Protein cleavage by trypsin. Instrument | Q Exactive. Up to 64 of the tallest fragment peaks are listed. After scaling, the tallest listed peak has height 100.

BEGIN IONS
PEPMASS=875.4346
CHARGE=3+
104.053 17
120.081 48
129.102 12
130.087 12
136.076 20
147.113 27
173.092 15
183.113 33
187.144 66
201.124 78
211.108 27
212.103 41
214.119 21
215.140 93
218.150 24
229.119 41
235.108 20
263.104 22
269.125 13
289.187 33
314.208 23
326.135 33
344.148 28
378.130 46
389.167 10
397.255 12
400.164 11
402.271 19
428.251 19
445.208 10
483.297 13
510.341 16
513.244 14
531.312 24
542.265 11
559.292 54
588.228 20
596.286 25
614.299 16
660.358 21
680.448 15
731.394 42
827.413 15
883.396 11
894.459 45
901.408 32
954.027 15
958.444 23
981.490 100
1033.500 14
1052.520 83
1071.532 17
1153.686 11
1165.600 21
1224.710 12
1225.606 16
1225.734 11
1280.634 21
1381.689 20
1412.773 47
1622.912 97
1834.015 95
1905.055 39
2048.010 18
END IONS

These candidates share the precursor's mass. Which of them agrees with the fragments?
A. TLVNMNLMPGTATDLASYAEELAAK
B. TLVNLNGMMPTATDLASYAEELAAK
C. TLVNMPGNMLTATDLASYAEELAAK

TLVNMPGNMLTATDLASYAEELAAK, labeled C.

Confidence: firm, 99%
Assigned peaks:
104.053 imm. M
129.102 y_1-H2O
130.087 y_1-NH3
136.076 imm. Y
147.113 y_1
173.092 int(TA)
187.144 a_2
201.124 y_2-NH3
214.119 int(VN)
215.140 b_2
218.150 y_2
229.119 int(DL)
235.108 int(YA)
269.125 int(PGN)
289.187 y_3
314.208 b_3
389.167 int(TATD)
400.164 int(NMPG)
402.271 y_4
428.251 b_4
531.312 y_5
542.265 b_5-NH3
559.292 b_5
614.299 int(PGNMLT)
660.358 y_6
731.394 y_7
827.413 b_8
894.459 y_8
958.444 b_9
981.490 y_9
1033.500 y_20 2+
1052.520 y_10
1071.532 b_10
1165.600 y_11
1225.606 b_12-H2O
1280.634 y_12
1381.689 y_13
2048.010 y_20-H2O